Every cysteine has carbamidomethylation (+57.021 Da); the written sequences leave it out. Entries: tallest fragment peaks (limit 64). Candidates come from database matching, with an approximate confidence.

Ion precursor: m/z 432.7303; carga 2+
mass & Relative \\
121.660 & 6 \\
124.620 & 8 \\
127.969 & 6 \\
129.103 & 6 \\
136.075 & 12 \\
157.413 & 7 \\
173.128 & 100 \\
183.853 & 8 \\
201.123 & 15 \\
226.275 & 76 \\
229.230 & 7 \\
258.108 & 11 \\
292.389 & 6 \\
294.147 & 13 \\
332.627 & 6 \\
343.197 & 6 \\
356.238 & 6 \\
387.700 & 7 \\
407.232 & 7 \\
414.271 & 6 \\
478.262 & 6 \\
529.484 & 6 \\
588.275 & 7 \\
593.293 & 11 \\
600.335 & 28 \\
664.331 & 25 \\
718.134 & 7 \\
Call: SLADALM[+15.9949]K
Confidence: confident, 99%
Chemical formula: C36H65N9O13S; Protein: Serine hydroxymethyltransferase (CHLRE_06g293950v5, A0A2K3DQH9); Species: Chlamydomonas reinhardtii; Measured neutral mass: 863.446 Da
Marked peaks: y2 294.147; y3 407.232; y4 478.262; y5 593.293; y6 664.331; b2 201.123; y1-18 129.103; y4-64 414.271; y6-64 600.335; a2 173.128; int. ADA 258.108

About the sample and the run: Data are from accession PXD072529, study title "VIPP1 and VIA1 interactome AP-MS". Species listed for the study: Synechocystis sp. PCC 6803 and Chlamydomonas reinhardtii. Sample conditions: extract: co-immunoprecipitation eluate, in-gel trypsin digest. Protease: trypsin. Frag. method: HCD.